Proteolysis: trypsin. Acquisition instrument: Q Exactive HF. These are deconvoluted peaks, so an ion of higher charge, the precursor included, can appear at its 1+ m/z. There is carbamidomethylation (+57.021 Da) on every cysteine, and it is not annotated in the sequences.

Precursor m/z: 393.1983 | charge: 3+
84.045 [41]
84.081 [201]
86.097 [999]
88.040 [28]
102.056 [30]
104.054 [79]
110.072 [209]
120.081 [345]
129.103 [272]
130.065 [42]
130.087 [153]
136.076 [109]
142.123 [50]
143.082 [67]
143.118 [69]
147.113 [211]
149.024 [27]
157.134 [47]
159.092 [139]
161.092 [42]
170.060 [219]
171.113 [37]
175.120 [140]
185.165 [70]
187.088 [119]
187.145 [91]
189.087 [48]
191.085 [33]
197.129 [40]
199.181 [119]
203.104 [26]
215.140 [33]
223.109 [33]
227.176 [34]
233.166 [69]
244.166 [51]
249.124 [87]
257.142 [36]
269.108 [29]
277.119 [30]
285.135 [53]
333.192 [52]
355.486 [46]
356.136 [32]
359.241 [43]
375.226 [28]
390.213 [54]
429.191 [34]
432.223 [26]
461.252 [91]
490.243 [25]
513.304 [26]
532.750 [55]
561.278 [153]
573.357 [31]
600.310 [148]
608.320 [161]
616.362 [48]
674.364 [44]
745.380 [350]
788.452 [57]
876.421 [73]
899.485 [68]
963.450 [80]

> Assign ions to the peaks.
* 147.11 = y1
* 333.19 = y2
* 390.21 = y3
* 461.25 = y4
* 608.32 = y5
* 745.38 = y6
* 876.42 = y7
* 963.45 = y8
* 532.75 = y9^2
* 215.14 = b2
* 129.10 = y1-H2O
* 130.09 = y1-NH3
* 197.13 = b2-H2O
* 187.15 = a2
* 161.09 = int. TS-CO
* 189.09 = int. TS
* 257.14 = int. HF-CO
* 269.11 = int. MH
* 285.14 = int. HF
* 356.14 = int. SMH
* 84.08 = imm K-NH3
* 86.10 = imm L/I
* 104.05 = imm M
* 110.07 = imm H
* 120.08 = imm F
* 159.09 = imm W

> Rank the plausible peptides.
ITSMHFAGWK
Confidence in the match: 99%

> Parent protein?
Ribonucleoside-diphosphate reductase (SMACR_07771, A0A8S8ZNK6), residues 721 to 730.